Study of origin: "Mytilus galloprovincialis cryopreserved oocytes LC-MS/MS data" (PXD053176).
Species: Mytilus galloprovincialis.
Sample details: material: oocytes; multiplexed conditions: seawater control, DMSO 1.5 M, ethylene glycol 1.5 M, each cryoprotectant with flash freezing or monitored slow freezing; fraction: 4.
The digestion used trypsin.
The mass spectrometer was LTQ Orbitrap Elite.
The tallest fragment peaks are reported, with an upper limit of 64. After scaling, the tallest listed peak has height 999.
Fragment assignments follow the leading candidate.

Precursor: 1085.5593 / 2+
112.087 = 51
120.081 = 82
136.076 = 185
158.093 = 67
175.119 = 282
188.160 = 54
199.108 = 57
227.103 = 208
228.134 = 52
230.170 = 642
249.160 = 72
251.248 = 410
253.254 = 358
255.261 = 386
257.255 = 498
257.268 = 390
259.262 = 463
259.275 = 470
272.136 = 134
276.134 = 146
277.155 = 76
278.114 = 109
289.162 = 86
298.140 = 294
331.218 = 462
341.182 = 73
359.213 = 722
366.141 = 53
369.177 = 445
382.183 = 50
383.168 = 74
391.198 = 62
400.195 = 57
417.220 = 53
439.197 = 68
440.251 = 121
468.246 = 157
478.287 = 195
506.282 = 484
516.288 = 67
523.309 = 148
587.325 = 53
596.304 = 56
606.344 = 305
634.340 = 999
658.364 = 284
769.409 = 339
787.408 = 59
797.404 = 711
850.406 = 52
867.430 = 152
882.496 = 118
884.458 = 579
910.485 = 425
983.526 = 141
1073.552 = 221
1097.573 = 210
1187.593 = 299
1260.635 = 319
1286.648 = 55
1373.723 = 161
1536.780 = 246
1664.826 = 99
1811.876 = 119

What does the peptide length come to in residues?
A total of 16 residues.

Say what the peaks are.
mz,ion
175.119,y1 +R
289.162,y2 +N
417.220,y3 +Q
516.288,y4 +V
587.325,y5 +A
658.364,y6 +A
787.408,y7 +E
884.458,y8 +P
983.526,y9 +V
1097.573,y10 +N
1260.635,y11 +Y
1373.723,y12 +I
1536.780,y13 +Y
1664.826,y14 +Q
359.213,b1 +(+229.16)-E
506.282,b2 +F
634.340,b3 +Q
797.404,b4 +Y
910.485,b5 +I
1073.552,b6 +Y
1187.593,b7 +N
158.093,y1-NH3
272.136,y2-NH3
400.195,y3-NH3
867.430,y8-NH3
331.218,a1
478.287,a2
606.344,a3
769.409,a4
882.496,a5
199.108,PE-CO internal
227.103,PE internal
228.134,VQ internal
249.160,YI-CO internal
276.134,FQ internal
277.155,YI internal
278.114,YN internal
298.140,PEA internal
369.177,PEAA internal
391.198,IYN internal
439.197,FQY internal
468.246,PEAAV internal
596.304,PEAAVQ internal
112.087,imm R-NH3
120.081,imm F
136.076,imm Y
230.170,whole tag

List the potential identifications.
(+229.16)-EFQYIYNVPEAAVQNR (confidence 99%)

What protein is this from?
Uncharacterized protein (MGAL_10B050894, A0A8B6H2S7), residues 173 to 188.